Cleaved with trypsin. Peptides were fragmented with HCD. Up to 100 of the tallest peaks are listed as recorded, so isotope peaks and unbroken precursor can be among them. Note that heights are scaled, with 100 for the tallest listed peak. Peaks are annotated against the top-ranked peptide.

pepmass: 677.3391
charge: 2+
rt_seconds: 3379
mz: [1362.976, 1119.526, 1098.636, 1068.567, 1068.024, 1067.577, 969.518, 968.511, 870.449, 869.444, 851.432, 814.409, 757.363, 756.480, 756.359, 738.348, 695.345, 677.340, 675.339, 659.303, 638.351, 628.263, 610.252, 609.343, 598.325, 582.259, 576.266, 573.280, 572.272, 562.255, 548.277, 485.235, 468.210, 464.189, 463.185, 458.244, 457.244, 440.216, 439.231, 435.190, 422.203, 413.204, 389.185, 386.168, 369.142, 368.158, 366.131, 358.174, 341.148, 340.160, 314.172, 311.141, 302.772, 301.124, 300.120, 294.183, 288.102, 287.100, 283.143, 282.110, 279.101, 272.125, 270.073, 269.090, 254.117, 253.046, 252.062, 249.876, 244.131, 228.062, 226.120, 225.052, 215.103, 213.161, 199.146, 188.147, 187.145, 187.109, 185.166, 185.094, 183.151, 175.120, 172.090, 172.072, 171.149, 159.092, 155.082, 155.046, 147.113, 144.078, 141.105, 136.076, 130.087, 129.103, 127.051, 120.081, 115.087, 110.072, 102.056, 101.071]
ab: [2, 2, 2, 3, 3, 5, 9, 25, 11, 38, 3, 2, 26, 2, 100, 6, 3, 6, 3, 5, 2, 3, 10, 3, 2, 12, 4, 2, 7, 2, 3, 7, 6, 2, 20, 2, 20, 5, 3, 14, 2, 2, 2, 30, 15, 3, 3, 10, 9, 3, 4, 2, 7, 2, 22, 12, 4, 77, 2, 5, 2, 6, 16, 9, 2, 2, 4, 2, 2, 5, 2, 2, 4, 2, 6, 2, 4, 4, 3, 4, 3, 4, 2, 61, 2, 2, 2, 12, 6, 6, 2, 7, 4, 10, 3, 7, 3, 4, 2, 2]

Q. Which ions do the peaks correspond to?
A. y1 +K 147.113; y2 +F 294.183; y3 +Y 457.244; y4 +D 572.272; y5 +S 659.303; y6 +P 756.359; y7 +I 869.444; y8 +V 968.511; y9 +V 1067.577; b2 +NG 172.072; b3 +D 287.100; b4 +V 386.168; b5 +V 485.235; b6 +I 598.325; y1-H2O 129.103; y1-NH3 130.087; y3-NH3 440.216; y6-H2O 738.348; y7-H2O 851.432; b2-NH3 155.046; b3-H2O 269.090; b3-NH3 270.073; b4-H2O 368.158; b4-NH3 369.142; b5-NH3 468.210; a2 144.078; a4 358.174; precursor^2+ 677.340; internal VV-CO 171.149; internal PS 185.094; internal VI-CO 185.166; internal DV-CO 187.109; internal VV 199.146; internal VI 213.161; internal DV 215.103; internal GDV 272.125; internal DY 279.101; internal PSD-H2O 282.110; internal YF-CO 283.143; internal PSD 300.120; internal YF 311.141; internal DVV 314.172; internal SDY 366.131; internal IPSD 413.204; internal PSDY 463.185; internal PSDYF 610.252; immonium F 120.081; immonium Y 136.076; b3 M+1 288.102; internal PSD M+1 301.124; y3 M+1 458.244; internal PSDY M+1 464.189; y4 M+1 573.280; y6 M+1 757.363; y7 M+1 870.449; y8 M+1 969.518

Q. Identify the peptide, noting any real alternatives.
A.
#1 NGDVVIPSDYFK: 99%

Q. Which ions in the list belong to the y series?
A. y1, y2, y3, y4, y5, y6, y7, y8 and y9.

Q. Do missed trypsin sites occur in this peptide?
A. Zero.